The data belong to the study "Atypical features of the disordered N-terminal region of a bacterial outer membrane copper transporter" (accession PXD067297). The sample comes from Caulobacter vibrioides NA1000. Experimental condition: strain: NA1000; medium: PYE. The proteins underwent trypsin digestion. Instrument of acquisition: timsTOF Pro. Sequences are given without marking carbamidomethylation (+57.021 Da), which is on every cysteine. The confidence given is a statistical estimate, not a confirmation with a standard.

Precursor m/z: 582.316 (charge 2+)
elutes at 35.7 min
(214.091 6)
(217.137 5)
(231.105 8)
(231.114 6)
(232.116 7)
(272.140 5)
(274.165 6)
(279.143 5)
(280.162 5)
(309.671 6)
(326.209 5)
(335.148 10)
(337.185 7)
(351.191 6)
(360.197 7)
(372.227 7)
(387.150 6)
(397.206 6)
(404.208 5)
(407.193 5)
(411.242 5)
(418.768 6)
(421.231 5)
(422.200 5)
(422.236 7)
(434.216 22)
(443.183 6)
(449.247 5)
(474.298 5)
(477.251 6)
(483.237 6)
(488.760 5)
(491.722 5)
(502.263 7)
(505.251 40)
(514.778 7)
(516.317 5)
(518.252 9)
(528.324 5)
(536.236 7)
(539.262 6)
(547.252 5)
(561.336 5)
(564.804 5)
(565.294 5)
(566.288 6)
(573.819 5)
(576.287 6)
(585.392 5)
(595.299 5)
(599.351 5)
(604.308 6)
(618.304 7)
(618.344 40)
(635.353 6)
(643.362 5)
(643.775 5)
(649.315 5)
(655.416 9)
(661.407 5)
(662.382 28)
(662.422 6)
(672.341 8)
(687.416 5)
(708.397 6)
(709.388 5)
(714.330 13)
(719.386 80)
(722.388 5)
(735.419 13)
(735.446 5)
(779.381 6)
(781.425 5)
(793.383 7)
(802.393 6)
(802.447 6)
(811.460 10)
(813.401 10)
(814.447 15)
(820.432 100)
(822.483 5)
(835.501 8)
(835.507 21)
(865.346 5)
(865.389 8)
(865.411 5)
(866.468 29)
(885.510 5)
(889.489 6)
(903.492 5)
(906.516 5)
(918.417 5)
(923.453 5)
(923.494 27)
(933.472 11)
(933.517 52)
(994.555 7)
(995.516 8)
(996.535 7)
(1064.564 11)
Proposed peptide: VMITTLAVCR
ID confidence: almost certain, 99%
Calculated mass: 1162.6202 Da
Matched intensity: 39%
Taxon: Caulobacter vibrioides
Observed mass: 1162.617 Da
Order not shown by the fragments: C9-R10
Identified fragments:
231.11: b(2)
309.67: y(5)++
335.15: y(2)
351.19: y(6)-H2O++
360.20: y(6)++
434.22: y(3)
505.25: y(4)
618.34: y(5)
719.39: y(6)
811.46: b(8)-H2O
820.43: y(7)
933.52: y(8)
1064.56: y(9)
Likely co-fragmented peptide: GLAGGFTSSIVR [z=2] - y(4) 474.30, y(5) 561.34, b(7) 604.31, y(6) 662.38, y(8) 866.47, y(9) 923.49